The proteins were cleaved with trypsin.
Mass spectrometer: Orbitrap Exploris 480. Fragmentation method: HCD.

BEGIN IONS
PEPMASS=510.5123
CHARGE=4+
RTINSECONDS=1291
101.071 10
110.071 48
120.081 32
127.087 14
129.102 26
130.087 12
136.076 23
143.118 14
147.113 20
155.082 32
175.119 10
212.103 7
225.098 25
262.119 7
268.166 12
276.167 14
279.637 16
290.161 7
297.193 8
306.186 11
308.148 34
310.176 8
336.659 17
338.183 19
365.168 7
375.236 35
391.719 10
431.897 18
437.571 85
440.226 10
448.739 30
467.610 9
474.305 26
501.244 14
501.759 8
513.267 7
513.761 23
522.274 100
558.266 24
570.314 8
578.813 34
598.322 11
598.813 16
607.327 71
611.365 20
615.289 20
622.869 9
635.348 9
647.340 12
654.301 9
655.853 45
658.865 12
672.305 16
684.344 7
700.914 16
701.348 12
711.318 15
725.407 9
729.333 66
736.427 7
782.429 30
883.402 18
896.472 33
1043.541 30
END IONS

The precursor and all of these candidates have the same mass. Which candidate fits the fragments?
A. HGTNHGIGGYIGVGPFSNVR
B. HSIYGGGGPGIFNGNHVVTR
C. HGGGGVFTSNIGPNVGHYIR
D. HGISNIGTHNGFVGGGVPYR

It's B: HSIYGGGGPGIFNGNHVVTR.

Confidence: 0.99
Peak labels: y9(2+) = 522.274 | y12(3+) = 437.571 | y11(2+) = 607.327 | b8 = 729.333 | Imm-H = 110.071 | y12(2+) = 655.853 | y3 = 375.236 | b6(2+) = 308.148 | y10(2+) = 578.813 | y8 = 896.472 | int GP = 155.082 | Imm-F = 120.081 | y8(2+) = 448.739 | y7 = 782.429 | y9 = 1043.541 | y4 = 474.305 | b2 = 225.098 | b5 = 558.266 | Imm-Y = 136.076 | y9-NH3(2+) = 513.761 | b6 = 615.289 | y5 = 611.365 | b3 = 338.183 | b10 = 883.402 | b7(2+) = 336.659 | b5(2+) = 279.637 | b7 = 672.305 | y11-NH3(2+) = 598.813 | b8-H2O = 711.318 | b4 = 501.244 | int GP-CO = 127.087 | y2 = 276.167 | int PGI = 268.166 | y12-NH3(2+) = 647.340 | y5(2+) = 306.186 | y11-H2O(2+) = 598.322 | y1 = 175.119 | y7(2+) = 391.719 | y8-NH3(2+) = 440.226 | y6 = 725.407 | b7-H2O = 654.301 | int FN = 262.119 | y9-H2O(2+) = 513.267 | int GGP = 212.103 | b8(2+) = 365.168